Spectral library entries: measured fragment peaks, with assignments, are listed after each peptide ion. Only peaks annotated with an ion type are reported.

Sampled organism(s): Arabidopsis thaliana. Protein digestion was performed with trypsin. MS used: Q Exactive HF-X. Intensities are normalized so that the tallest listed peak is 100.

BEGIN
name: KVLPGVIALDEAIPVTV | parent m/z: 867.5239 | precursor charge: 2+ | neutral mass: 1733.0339
mz 201.124 intens 22 (y2-H2O)
mz 210.159 intens 4 (b2-H2O)
mz 211.144 intens 4 (b2-NH3)
mz 219.134 intens 70 (y2)
mz 254.150 intens 13 (internal-PGV)
mz 280.166 intens 10 (internal-PVT-H2O)
mz 298.176 intens 62 (internal-PVT)
mz 341.256 intens 12 (b3)
mz 367.235 intens 13 (internal-VLPG)
mz 397.245 intens 23 (y4-H2O)
mz 415.255 intens 100 (y4)
mz 438.271 intens 7 (internal-PGVIA)
mz 551.356 intens 6 (internal-PGVIAL)
mz 594.402 intens 7 (b6)
mz 707.480 intens 9 (b7)
mz 778.521 intens 8 (b8)
mz 891.600 intens 7 (b9)
mz 1006.630 intens 8 (b10)
mz 1135.670 intens 10 (b11)
mz 1206.709 intens 50 (b12)
mz 1291.797 intens 11 (a13)
mz 1301.785 intens 5 (b13-H2O)
mz 1319.795 intens 48 (b13)
END
Estimated confidence: 99%